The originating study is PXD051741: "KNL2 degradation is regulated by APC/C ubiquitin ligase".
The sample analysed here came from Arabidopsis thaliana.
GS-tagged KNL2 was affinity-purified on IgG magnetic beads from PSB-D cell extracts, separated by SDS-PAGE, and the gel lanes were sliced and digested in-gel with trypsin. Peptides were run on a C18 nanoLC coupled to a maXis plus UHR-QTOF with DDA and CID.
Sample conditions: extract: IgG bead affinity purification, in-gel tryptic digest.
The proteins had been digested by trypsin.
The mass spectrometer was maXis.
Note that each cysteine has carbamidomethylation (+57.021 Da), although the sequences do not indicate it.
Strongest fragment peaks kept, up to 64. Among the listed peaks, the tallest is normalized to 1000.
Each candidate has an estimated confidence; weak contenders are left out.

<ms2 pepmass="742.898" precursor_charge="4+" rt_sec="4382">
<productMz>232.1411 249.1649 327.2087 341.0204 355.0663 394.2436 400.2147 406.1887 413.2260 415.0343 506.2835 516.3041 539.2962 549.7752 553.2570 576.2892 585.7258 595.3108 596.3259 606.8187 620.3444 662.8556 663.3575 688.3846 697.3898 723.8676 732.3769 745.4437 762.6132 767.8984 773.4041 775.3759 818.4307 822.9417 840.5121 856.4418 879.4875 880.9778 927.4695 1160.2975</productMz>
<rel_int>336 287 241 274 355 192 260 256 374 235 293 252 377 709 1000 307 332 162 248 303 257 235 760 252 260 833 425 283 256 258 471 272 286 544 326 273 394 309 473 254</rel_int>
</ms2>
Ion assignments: [(595.3108, "y5"), (732.3769, "y6 +H"), (723.8676, "y13^2"), (773.4041, "y14^2 +V"), (822.9417, "y15^2 +V"), (879.4875, "y16^2 +I"), (549.7752, "b9^2"), (662.8556, "b11^2 +LI")]
Peptide call: FVKDDVWHALIVVISNASELHGYTVR - 90%
Chemical formula: C137H210N36O38
Explained intensity: 27%
Bonds covered: 7 of 25
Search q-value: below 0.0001
Observed mass: 2967.563 Da